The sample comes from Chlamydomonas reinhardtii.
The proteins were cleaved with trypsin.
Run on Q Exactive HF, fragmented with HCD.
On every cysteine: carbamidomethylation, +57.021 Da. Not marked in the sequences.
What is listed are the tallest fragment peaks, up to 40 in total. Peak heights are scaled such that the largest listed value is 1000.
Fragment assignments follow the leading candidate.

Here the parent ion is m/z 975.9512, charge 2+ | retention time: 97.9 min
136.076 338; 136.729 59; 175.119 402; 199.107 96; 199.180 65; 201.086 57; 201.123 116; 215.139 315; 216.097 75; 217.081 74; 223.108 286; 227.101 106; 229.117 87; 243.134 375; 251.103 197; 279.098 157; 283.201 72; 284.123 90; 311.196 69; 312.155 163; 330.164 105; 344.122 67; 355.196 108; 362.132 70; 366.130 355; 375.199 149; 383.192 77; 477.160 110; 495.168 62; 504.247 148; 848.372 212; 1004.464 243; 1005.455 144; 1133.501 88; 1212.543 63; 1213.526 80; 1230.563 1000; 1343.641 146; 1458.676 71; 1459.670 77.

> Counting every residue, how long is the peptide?
The peptide has 17 residues.

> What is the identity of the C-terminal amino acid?
Arginine, symbol R.

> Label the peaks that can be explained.
* 1230.56 = y11
* 175.12 = y1
* 243.13 = b2
* 366.13 = internal SYD
* 136.08 = Imm-Y
* 215.14 = a2
* 223.11 = internal SY-CO
* 1004.46 = b9
* 848.37 = y7
* 251.10 = internal SY
* 312.16 = b3-H2O
* 279.10 = internal YD
* 375.20 = y3
* 504.25 = y4
* 1343.64 = y12
* 201.12 = internal DL-CO
* 227.10 = internal PE
* 330.16 = b3
* 199.11 = internal PE-CO
* 284.12 = internal PEG
* 1133.50 = y10
* 229.12 = internal DL
* 1213.53 = y11-NH3
* 1459.67 = y13 iso1
* 383.19 = internal PEGV
* 216.10 = internal SQ
* 217.08 = internal ES
* 1458.68 = y13
* 1212.54 = y11-H2O
* 201.09 = internal EA

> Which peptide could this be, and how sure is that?
LESYDLPEGVSQEEAER
How sure: 99%
Close rivals: n/a

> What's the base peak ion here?
That peak, m/z 1230.563, is y11: the last 11 residues (PEGVSQEEAER), charge 1+.

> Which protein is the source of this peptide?
Protein kinase domain-containing protein (CHLRE_03g164250v5, A0A2K3DWM0), residues 1202 to 1218.

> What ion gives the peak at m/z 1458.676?
mz=1458.676; ion=y13; description=the last 13 residues (DLPEGVSQEEAER), charge 1+